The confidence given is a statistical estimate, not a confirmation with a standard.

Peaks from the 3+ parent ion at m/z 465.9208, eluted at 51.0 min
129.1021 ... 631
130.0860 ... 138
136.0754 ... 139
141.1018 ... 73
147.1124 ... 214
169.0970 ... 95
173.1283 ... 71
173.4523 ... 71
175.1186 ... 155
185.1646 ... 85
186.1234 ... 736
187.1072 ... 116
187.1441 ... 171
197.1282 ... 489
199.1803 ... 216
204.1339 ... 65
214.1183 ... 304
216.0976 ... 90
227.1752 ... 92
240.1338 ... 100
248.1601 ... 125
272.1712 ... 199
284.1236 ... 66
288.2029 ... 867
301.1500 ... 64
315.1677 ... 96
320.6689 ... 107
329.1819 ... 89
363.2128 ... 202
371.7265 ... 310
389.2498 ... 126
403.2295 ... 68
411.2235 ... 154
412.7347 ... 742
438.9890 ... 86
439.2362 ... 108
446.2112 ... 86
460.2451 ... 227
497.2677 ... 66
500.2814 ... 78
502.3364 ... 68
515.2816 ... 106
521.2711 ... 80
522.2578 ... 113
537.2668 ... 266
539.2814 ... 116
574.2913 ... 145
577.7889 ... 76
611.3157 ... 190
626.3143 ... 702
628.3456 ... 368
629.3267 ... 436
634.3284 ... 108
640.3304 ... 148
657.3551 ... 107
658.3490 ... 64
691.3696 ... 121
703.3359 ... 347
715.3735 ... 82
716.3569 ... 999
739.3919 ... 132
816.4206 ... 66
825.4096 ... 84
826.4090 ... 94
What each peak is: 147.1124 is y1+; 248.1601 is y2+; 411.2235 is y3+; 539.2814 is y4+; 626.3143 is y5+; 739.3919 is y6+; 577.7889 is y9++; 634.3284 is y10++; 657.3551 is b5+; 329.1819 is b5++; 129.1021 is y1-H2O+; 130.0860 is y1-NH3+; 521.2711 is y4-H2O+; 522.2578 is y4-NH3+; 640.3304 is b5-NH3+; 320.6689 is b5-NH3++; 460.2451 is precursor-NH3+++; 315.1677 is internal NIS; 136.0754 is imm(Y)
Best candidate: KLDK[+58.0055]NISQYTK
Conf.: more likely than not
Not ruled out: K[+58.0055]LDKNISQYTK, less likely

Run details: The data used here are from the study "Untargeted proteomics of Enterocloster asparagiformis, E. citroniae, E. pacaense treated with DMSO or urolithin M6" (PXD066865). Conditions of this sample: material: cell lysate; treatment: vehicle (DMSO); time: 4 h. Proteolysis: trypsin. The mass spectrometer was Orbitrap Fusion.